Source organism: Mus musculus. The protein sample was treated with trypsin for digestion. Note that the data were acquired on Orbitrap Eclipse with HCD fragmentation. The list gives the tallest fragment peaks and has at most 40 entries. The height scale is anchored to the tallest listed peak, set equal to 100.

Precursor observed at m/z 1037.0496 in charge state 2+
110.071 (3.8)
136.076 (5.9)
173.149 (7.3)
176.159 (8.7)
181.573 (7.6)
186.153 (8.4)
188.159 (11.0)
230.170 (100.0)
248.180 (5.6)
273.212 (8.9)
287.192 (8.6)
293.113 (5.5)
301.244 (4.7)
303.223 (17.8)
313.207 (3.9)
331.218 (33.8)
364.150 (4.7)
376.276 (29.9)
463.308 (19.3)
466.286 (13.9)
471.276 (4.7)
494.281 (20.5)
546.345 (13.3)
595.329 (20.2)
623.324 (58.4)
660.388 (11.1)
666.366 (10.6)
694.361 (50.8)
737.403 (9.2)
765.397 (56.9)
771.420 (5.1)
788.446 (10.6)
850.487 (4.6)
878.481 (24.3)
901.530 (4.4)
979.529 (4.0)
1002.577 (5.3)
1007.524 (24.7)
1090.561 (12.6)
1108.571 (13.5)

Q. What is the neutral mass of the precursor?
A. The calculation (m/z − 1.00728) × 2 returns 2072.085 Da.

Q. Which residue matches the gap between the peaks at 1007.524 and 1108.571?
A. The distance between the peaks is 101.047, which fits the residue mass of threonine (T), 101.048.

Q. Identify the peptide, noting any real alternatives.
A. (tmt)-TYEAALETIQNM(ox)SK(tmt)
Estimated confidence: 99%
Other possibilities: none

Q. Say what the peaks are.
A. 376.276 y1 | 463.308 y2 | 331.218 b1 | 494.281 b2 | 623.324 b3 | 694.361 b4 | 765.397 b5 | 878.481 b6 | 1007.524 b7 | 1108.571 b8 | 546.345 y3-64 | 660.388 y4-64 | 788.446 y5-64 | 901.530 y6-64 | 1002.577 y7-64 | 1090.561 b8-18 | 303.223 a1 | 466.286 a2 | 595.329 a3 | 666.366 a4 | 737.403 a5 | 850.487 a6 | 979.529 a7 | 293.113 internal-YE | 364.150 internal-YEA | 136.076 imm. Y | 230.170 whole tag

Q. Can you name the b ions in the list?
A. b1, b2, b3, b4, b5, b6, b7 and b8.

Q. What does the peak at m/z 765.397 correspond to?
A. m/z 765.397 represents b5, namely the first 5 residues (TYEAA), charge 1+.